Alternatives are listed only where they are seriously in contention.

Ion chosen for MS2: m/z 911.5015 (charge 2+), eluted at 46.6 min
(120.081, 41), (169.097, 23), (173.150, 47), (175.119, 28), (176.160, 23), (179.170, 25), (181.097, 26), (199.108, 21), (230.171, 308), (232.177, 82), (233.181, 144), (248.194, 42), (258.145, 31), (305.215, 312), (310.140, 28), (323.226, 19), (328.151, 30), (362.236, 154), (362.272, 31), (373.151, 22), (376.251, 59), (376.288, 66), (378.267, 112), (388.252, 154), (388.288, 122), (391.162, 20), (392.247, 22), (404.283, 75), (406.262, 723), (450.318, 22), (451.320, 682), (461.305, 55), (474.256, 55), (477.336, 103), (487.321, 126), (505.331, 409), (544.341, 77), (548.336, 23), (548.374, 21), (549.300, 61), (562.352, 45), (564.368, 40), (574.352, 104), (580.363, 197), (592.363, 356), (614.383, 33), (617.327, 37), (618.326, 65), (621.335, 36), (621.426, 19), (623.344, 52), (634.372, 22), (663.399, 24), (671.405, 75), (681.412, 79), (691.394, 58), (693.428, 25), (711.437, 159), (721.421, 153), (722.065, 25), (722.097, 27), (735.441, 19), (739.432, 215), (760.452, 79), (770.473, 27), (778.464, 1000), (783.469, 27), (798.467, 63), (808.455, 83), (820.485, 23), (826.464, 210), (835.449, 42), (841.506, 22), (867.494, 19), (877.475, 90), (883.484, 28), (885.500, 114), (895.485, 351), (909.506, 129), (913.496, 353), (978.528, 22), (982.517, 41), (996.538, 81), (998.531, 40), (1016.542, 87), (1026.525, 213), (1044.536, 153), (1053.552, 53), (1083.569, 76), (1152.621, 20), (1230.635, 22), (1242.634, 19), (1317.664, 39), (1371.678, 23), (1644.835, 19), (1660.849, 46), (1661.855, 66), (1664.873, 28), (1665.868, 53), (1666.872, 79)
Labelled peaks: 120.08: immonium F; 181.10: int PT-H2O; 199.11: int PT; 305.22: intact tag; 310.14: int PTE-H2O; 328.15: int PTE; 378.27: a_1; 406.26: b_1; 451.32: y_1; 477.34: a_2; 487.32: b_2-H2O; 505.33: b_2; 562.35: y_2-H2O; 564.37: a_3; 574.35: b_3-H2O; 580.36: y_2; 592.36: b_3; 663.40: y_3-H2O; 681.41: y_3; 711.44: a_4; 721.42: b_4-H2O; 739.43: b_4; 760.45: y_4-H2O; 778.46: y_4; 798.47: a_5; 808.46: b_5-H2O; 826.46: b_5; 885.50: a_6; 895.49: b_6-H2O; 909.51: y_5; 913.50: b_6; 978.53: y_6-H2O; 996.54: y_6; 1016.54: a_7; 1026.53: b_7-H2O; 1044.54: b_7; 1083.57: y_7; 1230.64: y_8; 1242.63: b_9; 1317.66: y_9; 1371.68: b_10
Best candidate: [TMTpro]-TVSFSSMPTEK[TMTpro], probability 99%
Molecular formula: C68[13C]14H134N14[15N]4O25S
Precursor mass error: +2.5 ppm
Bond coverage: 10 of 10
Species: Rattus norvegicus
Order taken from the database: none

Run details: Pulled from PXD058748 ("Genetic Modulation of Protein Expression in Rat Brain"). The origin of the sample is Rattus norvegicus. Sample conditions: material: whole brain. Proteins were proteolysed with trypsin. MS instrument: Orbitrap Fusion | fragmentation: HCD.